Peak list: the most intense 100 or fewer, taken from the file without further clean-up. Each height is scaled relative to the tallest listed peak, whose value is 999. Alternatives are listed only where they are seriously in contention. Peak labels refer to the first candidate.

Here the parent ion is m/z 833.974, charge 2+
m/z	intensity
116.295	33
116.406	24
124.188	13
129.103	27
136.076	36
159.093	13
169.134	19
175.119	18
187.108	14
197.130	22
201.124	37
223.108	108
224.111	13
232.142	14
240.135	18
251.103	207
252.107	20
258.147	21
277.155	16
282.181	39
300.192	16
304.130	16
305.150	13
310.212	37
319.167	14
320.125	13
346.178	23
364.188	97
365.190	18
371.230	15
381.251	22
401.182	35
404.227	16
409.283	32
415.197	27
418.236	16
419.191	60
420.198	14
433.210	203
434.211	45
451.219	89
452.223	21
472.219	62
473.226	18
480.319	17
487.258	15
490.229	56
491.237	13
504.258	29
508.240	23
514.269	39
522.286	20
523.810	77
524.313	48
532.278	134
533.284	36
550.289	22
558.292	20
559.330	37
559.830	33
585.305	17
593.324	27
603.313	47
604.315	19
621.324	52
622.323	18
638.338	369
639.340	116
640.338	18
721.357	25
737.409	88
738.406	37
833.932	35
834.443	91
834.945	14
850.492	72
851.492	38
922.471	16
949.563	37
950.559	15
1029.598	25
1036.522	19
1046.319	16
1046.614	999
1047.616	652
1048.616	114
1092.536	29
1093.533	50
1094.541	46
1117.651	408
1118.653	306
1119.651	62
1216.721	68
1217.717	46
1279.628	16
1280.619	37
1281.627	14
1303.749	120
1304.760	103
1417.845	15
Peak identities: 1046.614 = y10; 1047.616 = y10 iso1; 1117.651 = y11; 638.338 = y6; 1118.653 = y11 iso1; 251.103 = b2; 433.210 = b4-H2O; 532.278 = b5-H2O; 1303.749 = y13; 639.340 = y6 iso1; 1048.616 = y10 iso2; 223.108 = a2; 1304.760 = y13 iso1; 364.188 = b3; 451.219 = b4; 737.409 = y7; 523.810 = y10++; 850.492 = y8; 1216.721 = y12; 1119.651 = y11 iso2; 621.324 = b6; 524.313 = y10++ iso1; 603.313 = b6-H2O; 1217.717 = y12 iso1; 434.211 = b4-H2O iso1; 282.181 = internal ISV-H2O; 851.492 = y8 iso1; 310.212 = internal PVL; 949.563 = y9; 559.330 = y11++; 738.406 = y7 iso1; 201.124 = internal IS; 136.076 = Imm-Y; 533.284 = b5-H2O iso1; 559.830 = y11++ iso1; 409.283 = internal PVLV; 1029.598 = b10; 346.178 = b3-H2O; 381.251 = internal APVL; 550.289 = b5; 197.130 = internal PV; 258.147 = internal SVA; 452.223 = b4 iso1; 252.107 = b2 iso1; 169.134 = internal PV-CO; 604.315 = b6-H2O iso1; 175.119 = y1; 240.135 = internal SVA-H2O; 622.323 = b6 iso1; 365.190 = b3 iso1; 640.338 = y6 iso2; 300.192 = internal ISV; 277.155 = internal YI; 404.227 = y4; 950.559 = y9 iso1; 371.230 = internal ISVA; 187.108 = internal SV; 232.142 = y2; 224.111 = a2 iso1
Best candidate: SYISVAPVLVPHTAGR 0.99
Mods: none
Monoisotopic mass: 1665.9202 Da
Intensity explained: 83%
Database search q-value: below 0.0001
Protein: Small ribosomal subunit protein uS7 (rps7, Q6LXI3)
Protein positions: 23-38
Organism: Methanococcus maripaludis
Observed mass: 1665.933 Da

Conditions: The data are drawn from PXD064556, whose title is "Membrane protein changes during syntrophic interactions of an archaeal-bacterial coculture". Organisms in this study: Nitratidesulfovibrio vulgaris str. Hildenborough and Methanococcus maripaludis S2. Sample conditions: treatment: monoculture; material: whole cells; medium: CCMA medium, anaerobic, 37 °C; time: stationary phase. Proteolysis was carried out with trypsin. The spectra come from Orbitrap Exploris 480, and fragmentation was by HCD.